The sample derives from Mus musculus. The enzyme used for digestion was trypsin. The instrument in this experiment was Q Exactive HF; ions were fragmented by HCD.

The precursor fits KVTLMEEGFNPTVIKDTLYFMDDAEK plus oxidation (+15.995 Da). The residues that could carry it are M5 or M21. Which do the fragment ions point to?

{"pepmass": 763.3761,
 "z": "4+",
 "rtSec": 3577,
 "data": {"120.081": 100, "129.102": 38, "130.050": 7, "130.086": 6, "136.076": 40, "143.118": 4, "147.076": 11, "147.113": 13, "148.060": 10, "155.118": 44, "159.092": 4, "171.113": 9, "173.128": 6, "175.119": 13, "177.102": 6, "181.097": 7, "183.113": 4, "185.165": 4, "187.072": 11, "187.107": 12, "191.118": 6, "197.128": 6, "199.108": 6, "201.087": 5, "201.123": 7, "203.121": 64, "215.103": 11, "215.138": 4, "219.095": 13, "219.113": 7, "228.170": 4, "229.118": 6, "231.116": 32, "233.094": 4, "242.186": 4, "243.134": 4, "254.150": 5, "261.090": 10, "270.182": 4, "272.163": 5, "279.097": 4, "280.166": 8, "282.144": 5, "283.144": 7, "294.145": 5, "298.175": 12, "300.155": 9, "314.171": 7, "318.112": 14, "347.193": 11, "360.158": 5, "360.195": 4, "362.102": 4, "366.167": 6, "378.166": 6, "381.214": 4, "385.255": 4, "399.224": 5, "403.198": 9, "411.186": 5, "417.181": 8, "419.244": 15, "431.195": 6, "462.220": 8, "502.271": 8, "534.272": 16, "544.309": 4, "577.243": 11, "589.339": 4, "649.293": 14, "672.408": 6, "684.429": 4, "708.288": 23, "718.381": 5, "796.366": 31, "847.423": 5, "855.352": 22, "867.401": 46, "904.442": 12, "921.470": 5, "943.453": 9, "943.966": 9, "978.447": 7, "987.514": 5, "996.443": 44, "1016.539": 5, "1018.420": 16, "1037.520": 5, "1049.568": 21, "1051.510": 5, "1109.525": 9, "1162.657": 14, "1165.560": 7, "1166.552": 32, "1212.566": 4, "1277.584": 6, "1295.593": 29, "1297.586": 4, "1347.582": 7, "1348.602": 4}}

The modified residue is M5: KVTLM[+15.9949]EEGFNPTVIKDTLYFMDDAEK. Evidence: y6 at 708.288, y7 at 855.352 and y8 at 1018.420. Fits M5. Does not fit M21.

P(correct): 99%
Fragment assignments:
120.08,immonium F
129.10,y1-H2O
130.09,y1-NH3
136.08,immonium Y
147.11,y1
228.17,b2
280.17,int PTV-H2O
298.18,int PTV
347.19,y3
362.10,int MDD
462.22,y4
577.24,y5
589.34,b5
708.29,y6
718.38,b6
847.42,b7
855.35,y7
904.44,b8
943.45,y16^2+
987.51,b9-CH4SO
1018.42,y8
1051.51,b9
1165.56,b10
1347.58,y11